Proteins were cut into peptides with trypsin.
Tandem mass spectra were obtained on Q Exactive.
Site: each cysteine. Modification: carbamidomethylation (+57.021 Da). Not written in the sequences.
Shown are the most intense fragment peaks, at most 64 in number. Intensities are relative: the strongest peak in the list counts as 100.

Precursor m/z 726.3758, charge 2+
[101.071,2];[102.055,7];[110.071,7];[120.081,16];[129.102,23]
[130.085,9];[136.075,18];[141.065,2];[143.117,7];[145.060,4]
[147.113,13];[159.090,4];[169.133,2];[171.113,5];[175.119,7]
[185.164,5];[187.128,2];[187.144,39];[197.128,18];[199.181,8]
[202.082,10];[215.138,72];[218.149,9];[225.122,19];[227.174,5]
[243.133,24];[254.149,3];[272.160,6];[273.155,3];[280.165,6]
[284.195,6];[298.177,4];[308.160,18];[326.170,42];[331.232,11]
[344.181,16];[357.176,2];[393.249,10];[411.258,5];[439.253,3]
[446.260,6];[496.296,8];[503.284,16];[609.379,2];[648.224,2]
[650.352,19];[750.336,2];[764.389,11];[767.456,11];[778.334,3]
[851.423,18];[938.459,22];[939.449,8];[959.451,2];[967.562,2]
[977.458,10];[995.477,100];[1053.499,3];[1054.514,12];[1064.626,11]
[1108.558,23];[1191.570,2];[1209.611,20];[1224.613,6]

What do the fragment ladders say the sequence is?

The 2+ precursor at m/z 726.3758 corresponds to a neutral mass of 1450.737 Da.

y series | from C-terminus | start H2O + H+ (19.018):
y1 147.113: +128.095 = K
y2 218.149: +71.036 = A
y3 331.232: +113.083 = L/I
y4 446.260: +115.028 = D
y5 503.284: +57.024 = G
y6 650.352: +147.068 = F
y7 764.389: +114.037 = N
y8 851.423: +87.034 = S
y9 938.459: +87.036 = S
y10 995.477: +57.018 = G
y11 1108.558: +113.081 = L/I
y12 1209.611: +101.053 = T
MH+ minus the last y ion: 242.13 = maybe E + L/I, or K + N; order not shown

Series: b; read from: N-terminus; start: a proton (1.007):
b2 243.133: +242.126 = maybe E + L/I, or K + N; order not shown
b3 344.181: +101.048 = T

From these steps alone: (242.126 Da)TLGSSNFGDLAK. I and L are not distinguished.

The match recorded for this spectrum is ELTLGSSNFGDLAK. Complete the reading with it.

EL accounts for the 242.126 gap (calc. 242.127).
Peptide mass: 1450.730 Da (calculated).

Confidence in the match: high
Annotated peaks: 102.055 a1, 120.081 imm(F), 129.102 y1-H2O, 130.085 y1-NH3, 143.117 int LG-CO, 145.060 int GS, 147.113 y1, 171.113 int LG, 202.082 int SN, 215.138 a2, 218.149 y2, 225.122 b2-H2O, 243.133 b2, 254.149 int TLG-H2O, 272.160 int TLG, 326.170 b3-H2O, 331.232 y3, 344.181 b3, 357.176 int GDLA, 439.253 b4-H2O, 446.260 y4, 503.284 y5, 650.352 y6, 764.389 y7, 851.423 y8, 938.459 y9, 977.458 y10-H2O, 995.477 y10, 1108.558 y11, 1209.611 y12